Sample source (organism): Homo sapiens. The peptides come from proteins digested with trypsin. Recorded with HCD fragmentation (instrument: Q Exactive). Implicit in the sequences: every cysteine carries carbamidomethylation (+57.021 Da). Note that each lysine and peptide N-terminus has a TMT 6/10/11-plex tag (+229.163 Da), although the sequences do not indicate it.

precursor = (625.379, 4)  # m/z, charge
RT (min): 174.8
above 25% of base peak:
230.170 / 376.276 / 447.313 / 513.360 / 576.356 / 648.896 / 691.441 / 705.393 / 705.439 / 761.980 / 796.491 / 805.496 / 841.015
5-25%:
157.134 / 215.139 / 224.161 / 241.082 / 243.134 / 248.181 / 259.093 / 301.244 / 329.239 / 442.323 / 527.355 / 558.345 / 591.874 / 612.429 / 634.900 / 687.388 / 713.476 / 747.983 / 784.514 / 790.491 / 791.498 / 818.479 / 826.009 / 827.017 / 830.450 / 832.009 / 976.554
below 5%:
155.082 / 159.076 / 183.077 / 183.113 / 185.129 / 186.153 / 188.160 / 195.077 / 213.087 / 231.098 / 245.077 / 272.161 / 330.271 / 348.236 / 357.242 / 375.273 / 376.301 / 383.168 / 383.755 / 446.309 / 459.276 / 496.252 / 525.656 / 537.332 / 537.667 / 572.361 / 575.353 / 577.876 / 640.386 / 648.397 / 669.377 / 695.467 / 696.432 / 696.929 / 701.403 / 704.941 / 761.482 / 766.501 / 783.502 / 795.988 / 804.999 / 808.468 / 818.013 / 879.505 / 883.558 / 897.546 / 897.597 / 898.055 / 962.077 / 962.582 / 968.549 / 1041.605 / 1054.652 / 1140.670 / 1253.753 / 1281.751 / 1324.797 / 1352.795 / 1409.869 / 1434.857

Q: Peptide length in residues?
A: Its length is 19 residues.

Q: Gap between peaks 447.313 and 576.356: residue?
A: Difference 129.043, in line with glutamate (E) (residue mass 129.043).

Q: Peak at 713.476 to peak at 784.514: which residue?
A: gap=71.038; residue=alanine (A); residue mass=71.037

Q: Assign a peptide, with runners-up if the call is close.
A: VLAVTAIRENLISALEEAK 99%

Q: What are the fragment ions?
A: 157.134 LA-CO internal, 159.076 SA internal, 185.129 LA internal, 215.139 LE-CO internal, 224.161 y2++, 230.170 whole tag, 231.098 EE-CO internal, 241.082 EE-H2O internal, 243.134 LE internal, 259.093 EE internal, 272.161 AVT internal, 301.244 a1, 329.239 b1, 376.276 y1, 442.323 b2, 447.313 y2, 513.360 b3, 527.355 b8++, 558.345 y3-H2O, 576.356 y3, 591.874 b9++, 612.429 b4, 640.386 b10-NH3++, 648.896 b10++, 687.388 y4-H2O, 695.467 b5-H2O, 696.432 b11-H2O++, 696.929 b11-NH3++, 705.393 y4, 705.439 b11++, 713.476 b5, 761.980 b12++, 766.501 b6-H2O, 784.514 b6, 796.491 b13-H2O++, 805.496 b13++, 818.479 y5, 832.009 b14-H2O++, 841.015 b14++, 897.597 b7, 962.077 b16++, 962.582 b16++ iso1, 976.554 y7, 1409.869 b11

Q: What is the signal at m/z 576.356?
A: m/z 576.356 is assigned as y3, that is, the last 3 residues (EAK), charge 1+.

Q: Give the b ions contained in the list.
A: b1, b2, b3, b4, b5, b6, b7, b8, b9, b10, b11, b12, b13, b14 and b16.

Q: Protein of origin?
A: Trifunctional purine biosynthetic protein adenosine-3 (GART, P22102), residues 386 to 404.

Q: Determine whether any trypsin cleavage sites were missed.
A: 1: after R8.